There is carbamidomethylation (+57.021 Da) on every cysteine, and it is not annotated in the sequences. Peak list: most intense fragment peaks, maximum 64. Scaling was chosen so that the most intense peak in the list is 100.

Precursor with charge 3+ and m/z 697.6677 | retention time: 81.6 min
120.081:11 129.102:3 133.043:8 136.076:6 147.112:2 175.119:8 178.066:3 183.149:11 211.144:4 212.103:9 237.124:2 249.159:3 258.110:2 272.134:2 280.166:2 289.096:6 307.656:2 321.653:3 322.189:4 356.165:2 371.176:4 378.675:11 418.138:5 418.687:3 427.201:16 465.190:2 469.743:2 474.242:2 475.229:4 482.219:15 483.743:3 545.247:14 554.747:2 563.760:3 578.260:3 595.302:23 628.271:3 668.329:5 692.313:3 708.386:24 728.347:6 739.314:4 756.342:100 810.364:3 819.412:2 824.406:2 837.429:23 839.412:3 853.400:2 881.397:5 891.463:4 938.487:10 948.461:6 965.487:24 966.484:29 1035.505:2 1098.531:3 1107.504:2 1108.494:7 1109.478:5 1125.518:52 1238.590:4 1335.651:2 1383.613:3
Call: DRWSPNPLCQEIICFR
Reliability: confident, 99%
PTMs: only the fixed ones; Error: -0.6 ppm; Bonds covered: 13 of 15; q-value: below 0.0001; Protein: Sushi domain-containing protein (A0A8C4NNZ1)
Annotation: 120.081 -> F immonium | 133.043 -> C(cam) immonium | 175.119 -> y1 | 183.149 -> internal PL-CO | 211.144 -> internal PL | 212.103 -> internal PN | 258.110 -> internal QE | 272.134 -> b2 | 289.096 -> internal CQ | 321.653 -> b5²⁺ | 322.189 -> y2 | 371.176 -> internal PLC | 378.675 -> b6²⁺ | 418.138 -> internal CQE | 418.687 -> b7-NH3²⁺ | 427.201 -> b7²⁺ | 465.190 -> y3-NH3 | 474.242 -> y7-H2O²⁺ | 475.229 -> b8-NH3²⁺ | 482.219 -> y3 | 483.743 -> b8²⁺ | 545.247 -> b4 | 563.760 -> b9²⁺ | 595.302 -> y4 | 668.329 -> y10²⁺ | 692.313 -> b11²⁺ | 708.386 -> y5 | 728.347 -> a6 | 739.314 -> b6-NH3 | 756.342 -> b6 | 819.412 -> y6-H2O | 837.429 -> y6 | 853.400 -> b7 | 938.487 -> a8 | 948.461 -> b8-H2O | 965.487 -> y7 | 966.484 -> b8 | 1107.504 -> y8-H2O | 1108.494 -> b9-H2O | 1109.478 -> b9-NH3 | 1125.518 -> y8 | 1335.651 -> y10 | 1383.613 -> b11

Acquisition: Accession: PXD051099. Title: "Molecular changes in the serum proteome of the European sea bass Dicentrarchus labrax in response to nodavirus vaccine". Species sampled: Dicentrarchus labrax. The protein sample was treated with trypsin for digestion. Tandem mass spectra were obtained on Orbitrap Exploris 480.